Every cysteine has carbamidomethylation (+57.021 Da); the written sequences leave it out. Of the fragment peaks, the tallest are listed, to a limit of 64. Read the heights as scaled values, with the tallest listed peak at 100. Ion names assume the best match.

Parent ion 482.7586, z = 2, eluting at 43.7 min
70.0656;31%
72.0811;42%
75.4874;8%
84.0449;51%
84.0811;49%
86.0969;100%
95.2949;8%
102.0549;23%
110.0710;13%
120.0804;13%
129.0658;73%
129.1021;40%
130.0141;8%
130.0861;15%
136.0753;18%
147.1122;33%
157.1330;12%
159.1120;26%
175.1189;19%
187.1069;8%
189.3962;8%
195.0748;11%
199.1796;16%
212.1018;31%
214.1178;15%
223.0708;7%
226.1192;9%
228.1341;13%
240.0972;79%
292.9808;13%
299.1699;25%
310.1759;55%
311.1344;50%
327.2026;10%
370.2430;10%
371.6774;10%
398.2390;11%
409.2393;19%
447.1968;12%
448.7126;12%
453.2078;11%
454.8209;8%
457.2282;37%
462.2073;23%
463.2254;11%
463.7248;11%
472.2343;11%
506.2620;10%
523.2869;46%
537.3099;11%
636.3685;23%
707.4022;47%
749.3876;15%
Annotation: 147.1122 [y1 +K] | 310.1759 [y2 +Y] | 409.2393 [y3 +V] | 523.2869 [y4 +N] | 636.3685 [y5 +L] | 707.4022 [y6 +A] | 129.1021 [y1-H2O] | 130.0861 [y1-NH3] | 506.2620 [y4-NH3] | 240.0972 [b2-H2O] | 311.1344 [b3-H2O] | 102.0549 [a1] | 214.1178 [int. NV] | 228.1341 [int. LN] | 299.1699 [int. ALN] | 327.2026 [int. LNV] | 398.2390 [int. ALNV] | 72.0811 [immonium V] | 84.0449 [immonium E-H2O] | 84.0811 [immonium K-NH3] | 86.0969 [immonium L/I] | 136.0753 [immonium Y]
Top candidate: EQALNVYK
Certainty: 99%
Modified residues: none | Mass error: +0.1 ppm | Explained intensity: 61% | Backbone bonds with an ion: 6 of 7 | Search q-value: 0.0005 | Protein match: DEAD-box ATP-dependent RNA helicase CshB (cshB, A0ABN3ZFP7) | Location: 142-149 | Order not shown by the fragments: E1-Q2

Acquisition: Origin (species): Bacillus atrophaeus ATCC 9372. Digestion enzyme: trypsin. Which instrument? Q Exactive HF.